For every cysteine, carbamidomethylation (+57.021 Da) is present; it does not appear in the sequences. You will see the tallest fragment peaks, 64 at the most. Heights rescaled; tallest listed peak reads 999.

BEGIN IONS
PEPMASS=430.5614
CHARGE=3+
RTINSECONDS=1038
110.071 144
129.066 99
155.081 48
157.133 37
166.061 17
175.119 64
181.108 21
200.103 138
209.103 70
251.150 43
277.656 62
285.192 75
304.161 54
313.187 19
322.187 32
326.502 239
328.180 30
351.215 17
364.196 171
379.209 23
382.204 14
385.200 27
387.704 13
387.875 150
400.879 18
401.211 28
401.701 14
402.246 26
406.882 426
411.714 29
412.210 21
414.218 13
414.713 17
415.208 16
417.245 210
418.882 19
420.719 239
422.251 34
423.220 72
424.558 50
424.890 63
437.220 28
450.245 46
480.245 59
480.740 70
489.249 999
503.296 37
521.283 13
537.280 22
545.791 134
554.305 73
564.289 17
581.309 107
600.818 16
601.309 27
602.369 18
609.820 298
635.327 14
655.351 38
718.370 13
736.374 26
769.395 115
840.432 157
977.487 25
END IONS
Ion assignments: 175.119 = y1; 304.161 = y2; 417.245 = y3; 554.305 = y4; 277.656 = y4^2; 655.351 = y5; 328.180 = y5^2; 769.395 = y6; 385.200 = y6^2; 840.432 = y7; 420.719 = y7^2; 977.487 = y8; 489.249 = y8^2; 545.791 = y9^2; 364.196 = y9^3; 581.309 = y10^2; 387.875 = y10^3; 609.820 = y11^2; 406.882 = y11^3; 129.066 = b2; 200.103 = b3; 313.187 = b4; 450.245 = b5; 521.283 = b6; 635.327 = b7; 736.374 = b8; 437.220 = b9^2; 537.280 = y4-17; 411.714 = y7-18^2; 412.210 = y7-17^2; 480.245 = y8-18^2; 480.740 = y8-17^2; 600.818 = y11-18^2; 601.309 = y11-17^2; 285.192 = a4; 422.251 = a5; 424.558 = precursor-18^3; 424.890 = precursor-17^3; 181.108 = int HA-28; 209.103 = int HA; 251.150 = int IH; 322.187 = int AIH; 379.209 = int GAIH; 110.071 = immonium H
Possible sequences:
1. AGAIHANTHLER	0.99
Mods: none | Formula: C54H88N20O17 | Calculated mass: 1288.6636 Da | Matched intensity: 87% | Bond coverage: 11 of 11 | Measured neutral mass: 1288.662 Da | Order not fixed by the main ion series: none

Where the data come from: Experimental condition: run type: standard. The method of fragmentation was HCD. Sample: chemically synthesised peptides.